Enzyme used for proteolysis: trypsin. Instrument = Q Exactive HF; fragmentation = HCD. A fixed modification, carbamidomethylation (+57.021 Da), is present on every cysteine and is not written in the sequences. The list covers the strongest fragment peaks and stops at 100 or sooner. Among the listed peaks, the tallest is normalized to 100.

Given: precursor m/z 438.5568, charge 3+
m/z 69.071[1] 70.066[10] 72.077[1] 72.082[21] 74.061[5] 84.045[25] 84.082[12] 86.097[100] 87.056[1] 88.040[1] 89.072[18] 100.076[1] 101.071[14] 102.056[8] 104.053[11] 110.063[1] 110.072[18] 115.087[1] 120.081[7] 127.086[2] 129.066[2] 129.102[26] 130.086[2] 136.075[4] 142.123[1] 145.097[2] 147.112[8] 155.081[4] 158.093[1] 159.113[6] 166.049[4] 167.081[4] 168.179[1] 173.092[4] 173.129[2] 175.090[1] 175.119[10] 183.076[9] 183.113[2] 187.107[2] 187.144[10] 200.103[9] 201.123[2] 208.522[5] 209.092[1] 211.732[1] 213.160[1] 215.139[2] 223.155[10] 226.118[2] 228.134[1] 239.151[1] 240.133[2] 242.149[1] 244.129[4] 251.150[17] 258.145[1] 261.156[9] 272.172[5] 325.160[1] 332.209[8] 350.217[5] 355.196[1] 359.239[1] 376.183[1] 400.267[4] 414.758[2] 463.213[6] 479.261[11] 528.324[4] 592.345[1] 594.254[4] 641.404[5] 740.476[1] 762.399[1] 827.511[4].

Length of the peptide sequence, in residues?
It has 11 residues.

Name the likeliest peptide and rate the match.
HLVELQMSDNK
Confidence: 99%

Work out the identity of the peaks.
- imm(V), 72.082
- y1^2+, 74.061
- imm(E-H2O), 84.045
- imm(K-NH3), 84.082
- imm(L/I), 86.097
- imm(N), 87.056
- imm(D), 88.040
- imm(Q), 101.071
- imm(E), 102.056
- imm(M), 104.053
- imm(H), 110.072
- y1-H2O, 129.102
- y1-NH3, 130.086
- y1, 147.112
- internal LV, 213.160
- a2, 223.155
- b4^2+, 240.133
- internal LQ, 242.149
- y2-NH3, 244.129
- b2, 251.150
- y2, 261.156
- b3-H2O, 332.209
- b3, 350.217
- y3, 376.183
- y4, 463.213
- b4, 479.261
- b5, 592.345
- y5, 594.254
Probable co-eluting peptide: AQATISVLQKPR (3+, m/z 437.93): y1 175.119, b2 200.103, y2 272.172, y3 400.267, y4 528.324, y6 740.476, y7 827.511